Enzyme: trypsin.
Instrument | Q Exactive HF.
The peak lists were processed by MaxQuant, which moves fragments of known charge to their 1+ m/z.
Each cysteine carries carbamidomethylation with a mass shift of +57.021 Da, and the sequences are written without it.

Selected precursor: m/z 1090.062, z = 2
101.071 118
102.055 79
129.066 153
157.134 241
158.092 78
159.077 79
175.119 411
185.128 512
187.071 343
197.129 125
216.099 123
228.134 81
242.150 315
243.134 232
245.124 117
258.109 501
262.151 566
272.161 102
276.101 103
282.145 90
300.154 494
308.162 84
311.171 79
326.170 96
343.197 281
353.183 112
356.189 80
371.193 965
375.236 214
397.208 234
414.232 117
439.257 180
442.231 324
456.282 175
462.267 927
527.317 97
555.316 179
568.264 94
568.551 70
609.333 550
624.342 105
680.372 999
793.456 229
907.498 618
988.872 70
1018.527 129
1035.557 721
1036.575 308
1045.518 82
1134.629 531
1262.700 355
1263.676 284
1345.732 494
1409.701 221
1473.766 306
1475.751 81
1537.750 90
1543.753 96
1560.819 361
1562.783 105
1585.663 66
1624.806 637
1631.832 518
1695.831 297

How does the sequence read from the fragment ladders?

Precursor m/z 1090.062, charge 2+, neutral mass 2178.109 Da.

y ions: C-terminus first, starting mass water plus a proton (19.018):
y1 175.119: +156.101 = R
y2 262.151: +87.032 = S
y3 375.236: +113.085 = L/I
y4 462.267: +87.031 = S
y5 609.333: +147.066 = F
y6 680.372: +71.039 = A
y7 793.456: +113.084 = L/I
y8 907.498: +114.042 = N
y9 1035.557: +128.059 = Q
y10 1134.629: +99.072 = V
y11 1262.700: +128.071 = Q
y(n) 1624.806: +362.106 = a stretch that the mass alone does not identify
y(n) 1695.831: +71.025 = A
MH+ - last y ion: 483.29 = a stretch that the mass alone does not identify

b ions in order from the N-terminus, measured from a proton (1.007):
b2 185.128: +184.121 = possibly A + L/I (order not shown)
b3 242.150: +57.022 = G
b4 371.193: +129.043 = E
b6 555.316: +184.123 = possibly A + L/I (order not shown)

b 371.193 plus y 1695.831 differs from the neutral mass plus two protons by 113.10 = L/I

From these steps alone: [184.121 Da]GELA[362.106 Da]QVQNLAFSLSR. Each L may be isoleucine.

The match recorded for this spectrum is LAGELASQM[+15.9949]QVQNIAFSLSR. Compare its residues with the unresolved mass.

LA accounts for the 184.121 gap (calc. 184.121).
SQM[+15.9949] accounts for the 362.106 gap (calc. 362.126).
Total: 2178.110 Da calculated, 2178.109 Da from the precursor.

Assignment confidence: confident
Peak assignments: imm(Q) = 101.071, imm(E) = 102.055, int AG = 129.066, a2 = 157.134, y1-NH3 = 158.092, int AS = 159.077, y1 = 175.119, b2 = 185.128, int GE = 187.071, int SQ = 216.099, int QV = 228.134, b3 = 242.150, int EL = 243.134, y2-NH3 = 245.124, int AGE = 258.109, y2 = 262.151, int LAS = 272.161, int QM[+15.9949] = 276.101, int GEL-H2O = 282.145, int GEL = 300.154, a4 = 343.197, b4-H2O = 353.183, b4 = 371.193, y3 = 375.236, y4 = 462.267, a6 = 527.317, b6 = 555.316, y5 = 609.333, b7-H2O = 624.342, y6 = 680.372, y7 = 793.456, y8 = 907.498, y9-NH3 = 1018.527, y9 = 1035.557, y10 = 1134.629, y11 = 1262.700, y14-CH4SO = 1560.819, y14 = 1624.806, y15 = 1695.831